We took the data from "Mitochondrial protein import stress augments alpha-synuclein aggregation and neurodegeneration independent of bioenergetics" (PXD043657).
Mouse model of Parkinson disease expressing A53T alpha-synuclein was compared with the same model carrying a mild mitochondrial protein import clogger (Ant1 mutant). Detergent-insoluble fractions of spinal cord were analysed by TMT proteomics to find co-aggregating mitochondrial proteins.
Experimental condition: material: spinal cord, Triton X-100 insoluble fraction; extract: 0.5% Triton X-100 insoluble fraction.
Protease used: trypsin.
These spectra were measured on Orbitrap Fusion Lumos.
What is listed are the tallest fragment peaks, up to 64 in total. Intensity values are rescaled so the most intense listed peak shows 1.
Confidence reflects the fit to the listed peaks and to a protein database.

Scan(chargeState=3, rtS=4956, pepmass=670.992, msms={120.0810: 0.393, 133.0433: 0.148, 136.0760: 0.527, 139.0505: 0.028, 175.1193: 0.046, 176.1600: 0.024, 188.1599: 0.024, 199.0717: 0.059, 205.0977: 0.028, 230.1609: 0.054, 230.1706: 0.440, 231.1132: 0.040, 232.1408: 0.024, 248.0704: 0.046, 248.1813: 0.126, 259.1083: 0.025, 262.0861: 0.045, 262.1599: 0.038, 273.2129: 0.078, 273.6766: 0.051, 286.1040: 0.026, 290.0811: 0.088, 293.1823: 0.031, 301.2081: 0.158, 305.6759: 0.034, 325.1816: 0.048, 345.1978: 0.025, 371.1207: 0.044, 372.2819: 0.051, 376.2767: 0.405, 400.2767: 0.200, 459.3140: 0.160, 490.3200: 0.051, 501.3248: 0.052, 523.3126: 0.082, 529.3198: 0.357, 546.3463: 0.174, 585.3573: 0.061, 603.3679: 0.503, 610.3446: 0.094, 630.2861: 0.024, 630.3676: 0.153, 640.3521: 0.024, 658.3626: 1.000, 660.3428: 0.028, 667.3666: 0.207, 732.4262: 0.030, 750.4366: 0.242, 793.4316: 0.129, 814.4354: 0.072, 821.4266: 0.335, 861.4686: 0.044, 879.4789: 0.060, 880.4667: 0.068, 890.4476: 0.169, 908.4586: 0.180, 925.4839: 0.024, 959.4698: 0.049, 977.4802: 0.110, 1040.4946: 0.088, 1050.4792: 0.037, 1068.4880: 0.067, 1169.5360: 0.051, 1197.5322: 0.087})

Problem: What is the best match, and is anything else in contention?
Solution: [TMT6plex]-AVEEYSC[Carbamidomethyl]EFGSM[Oxidation]K[TMT6plex], confident, 99%

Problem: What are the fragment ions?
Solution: 376.2767 [y1], 523.3126 [y2], 262.1599 [y2^2], 610.3446 [y3], 305.6759 [y3^2], 667.3666 [y4], 814.4354 [y5], 301.2081 [b1], 400.2767 [b2], 529.3198 [b3], 658.3626 [b4], 821.4266 [b5], 908.4586 [b6], 1068.4880 [b7], 1197.5322 [b8], 459.3140 [y2-CH4SO], 230.1609 [y2-CH4SO^2], 546.3463 [y3-CH4SO], 273.6766 [y3-CH4SO^2], 603.3679 [y4-CH4SO], 325.1816 [y4-H2O^2], 750.4366 [y5-CH4SO], 879.4789 [y6-CH4SO], 640.3521 [b4-H2O], 890.4476 [b6-H2O], 1050.4792 [b7-H2O], 273.2129 [a1], 372.2819 [a2], 501.3248 [a3], 630.3676 [a4], 793.4316 [a5], 880.4667 [a6], 1040.4946 [a7], 1169.5360 [a8], 205.0977 [int(FG)], 248.0704 [int(SC[Carbamidomethyl])], 262.0861 [int(C[Carbamidomethyl]E-CO)], 290.0811 [int(C[Carbamidomethyl]E)], 120.0810 [immonium F], 133.0433 [immonium C(cam)], 136.0760 [immonium Y], 230.1706 [whole tag]

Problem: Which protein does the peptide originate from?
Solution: Solute carrier family 25 member 3 (Slc25a3, Q8VEM8), residues 46 to 58.